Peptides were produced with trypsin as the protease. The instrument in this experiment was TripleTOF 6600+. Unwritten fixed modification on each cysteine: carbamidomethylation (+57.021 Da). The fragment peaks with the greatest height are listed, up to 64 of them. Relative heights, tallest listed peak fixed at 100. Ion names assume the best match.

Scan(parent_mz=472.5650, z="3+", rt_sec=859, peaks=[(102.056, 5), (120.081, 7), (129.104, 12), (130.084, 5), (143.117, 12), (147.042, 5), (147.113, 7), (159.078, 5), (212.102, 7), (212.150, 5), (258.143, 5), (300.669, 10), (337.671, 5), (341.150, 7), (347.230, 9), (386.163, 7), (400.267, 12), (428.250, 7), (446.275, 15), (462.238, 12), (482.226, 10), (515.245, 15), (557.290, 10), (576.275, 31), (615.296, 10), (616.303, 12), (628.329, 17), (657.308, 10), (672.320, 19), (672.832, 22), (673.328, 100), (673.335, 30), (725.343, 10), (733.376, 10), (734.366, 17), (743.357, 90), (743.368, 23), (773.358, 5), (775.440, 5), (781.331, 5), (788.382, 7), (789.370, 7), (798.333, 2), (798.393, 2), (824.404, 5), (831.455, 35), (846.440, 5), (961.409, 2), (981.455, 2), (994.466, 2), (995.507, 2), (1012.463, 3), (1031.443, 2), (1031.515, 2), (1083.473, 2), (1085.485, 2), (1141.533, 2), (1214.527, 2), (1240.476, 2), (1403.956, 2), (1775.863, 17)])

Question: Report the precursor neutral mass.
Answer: 1414.673 Da, from (m/z − 1.00728) × 3.

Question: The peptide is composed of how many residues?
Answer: Number of residues: 12.

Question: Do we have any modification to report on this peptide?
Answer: No modification to report.

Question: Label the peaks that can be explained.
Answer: y5 at 673.33; b7 at 743.36; y4 at 576.28; y11++ M+1 at 673.34; y11++ at 672.83; b6 at 628.33; b5 at 515.25; y1-H2O at 129.10; y3 at 462.24; b7-H2O at 725.34; y1 at 147.11; int. PN at 212.10; y6-NH3++ at 386.16; int. EK at 258.14; immonium E at 102.06; y1-NH3 at 130.08; y8-H2O at 1012.46; y9-NH3 at 1141.53

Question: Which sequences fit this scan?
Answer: AGEKELDPNEWK
Probability correct: 98%

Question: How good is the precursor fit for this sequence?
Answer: With a calculated m/z of 472.5649, the error comes to +0.2 ppm.

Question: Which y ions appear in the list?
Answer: y1, y3, y4, y5 and y11.

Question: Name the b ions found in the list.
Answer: b5, b6 and b7.

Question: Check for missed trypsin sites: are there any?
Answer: Count: 1. Location: after K4.